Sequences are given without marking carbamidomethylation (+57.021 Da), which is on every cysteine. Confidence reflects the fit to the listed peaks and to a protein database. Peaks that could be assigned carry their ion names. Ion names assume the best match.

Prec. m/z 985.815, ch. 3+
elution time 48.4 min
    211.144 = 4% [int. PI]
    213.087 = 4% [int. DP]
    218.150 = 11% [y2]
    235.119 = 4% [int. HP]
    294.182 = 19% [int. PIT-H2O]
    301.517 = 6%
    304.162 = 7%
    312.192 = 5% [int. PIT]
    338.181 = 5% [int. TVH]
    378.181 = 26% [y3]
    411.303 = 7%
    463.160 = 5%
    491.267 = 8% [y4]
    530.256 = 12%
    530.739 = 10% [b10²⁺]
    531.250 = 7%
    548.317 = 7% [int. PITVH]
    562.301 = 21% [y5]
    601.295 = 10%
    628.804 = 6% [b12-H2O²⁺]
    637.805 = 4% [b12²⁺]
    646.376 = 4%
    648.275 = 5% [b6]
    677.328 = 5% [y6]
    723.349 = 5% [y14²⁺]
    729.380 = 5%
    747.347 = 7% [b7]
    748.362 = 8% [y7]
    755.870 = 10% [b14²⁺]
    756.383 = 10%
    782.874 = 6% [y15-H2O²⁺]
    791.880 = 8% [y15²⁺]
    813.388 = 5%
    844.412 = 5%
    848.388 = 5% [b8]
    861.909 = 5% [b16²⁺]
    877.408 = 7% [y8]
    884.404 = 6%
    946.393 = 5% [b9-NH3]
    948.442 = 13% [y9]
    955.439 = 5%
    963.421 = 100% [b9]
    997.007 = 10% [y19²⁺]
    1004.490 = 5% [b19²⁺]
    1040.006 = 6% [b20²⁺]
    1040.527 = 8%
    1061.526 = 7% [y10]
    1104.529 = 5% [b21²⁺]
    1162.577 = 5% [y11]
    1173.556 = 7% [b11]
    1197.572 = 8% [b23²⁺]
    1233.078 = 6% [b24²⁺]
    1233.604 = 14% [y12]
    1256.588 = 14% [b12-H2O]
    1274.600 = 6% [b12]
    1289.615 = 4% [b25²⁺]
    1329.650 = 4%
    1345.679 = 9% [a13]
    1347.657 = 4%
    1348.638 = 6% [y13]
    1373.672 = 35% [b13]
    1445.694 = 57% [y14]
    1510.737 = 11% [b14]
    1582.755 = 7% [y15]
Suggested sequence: RSESGMVTDPITVHPDATLAEADALCAK
Confidence: possible
Alternatives: RSESGMVTDPITVHPDATLAEADAICAK, possible
These differ only by I and L, which have the same mass.

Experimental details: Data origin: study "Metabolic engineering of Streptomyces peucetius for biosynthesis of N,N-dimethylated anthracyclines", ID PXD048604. Organism of origin: Streptomyces peucetius subsp. caesius. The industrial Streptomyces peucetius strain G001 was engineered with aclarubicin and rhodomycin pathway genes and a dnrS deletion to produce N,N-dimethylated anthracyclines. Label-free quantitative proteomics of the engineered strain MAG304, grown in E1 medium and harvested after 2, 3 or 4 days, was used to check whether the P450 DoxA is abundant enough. The proteins were cleaved with trypsin. Recorded with HCD fragmentation (instrument: Q Exactive HF).